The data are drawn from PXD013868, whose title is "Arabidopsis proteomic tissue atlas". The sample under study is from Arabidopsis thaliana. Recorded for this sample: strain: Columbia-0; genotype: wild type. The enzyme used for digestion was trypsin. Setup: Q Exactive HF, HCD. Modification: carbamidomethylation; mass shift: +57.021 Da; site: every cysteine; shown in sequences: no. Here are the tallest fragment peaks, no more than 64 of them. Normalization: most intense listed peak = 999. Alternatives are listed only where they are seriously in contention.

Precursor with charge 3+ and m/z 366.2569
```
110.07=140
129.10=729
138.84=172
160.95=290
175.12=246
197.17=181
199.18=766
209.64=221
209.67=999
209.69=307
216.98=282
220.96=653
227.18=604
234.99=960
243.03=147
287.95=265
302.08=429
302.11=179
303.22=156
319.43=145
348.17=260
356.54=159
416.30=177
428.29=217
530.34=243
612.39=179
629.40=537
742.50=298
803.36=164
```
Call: KLLLVNLKR 99%
Modified residues: none | Formula: C51H97N15O11 | Calculated mass: 1095.7492 Da | Mass error: -0.3 ppm | Explained intensity: 20% | Neutral mass: 1095.749 Da | Residues whose order the peaks leave open: K1-L2
Fragment matches:
175.12  y1
303.22  y2
416.30  y3
428.29  y7++
530.34  y4
612.39  y5-NH3
629.40  y5
742.50  y6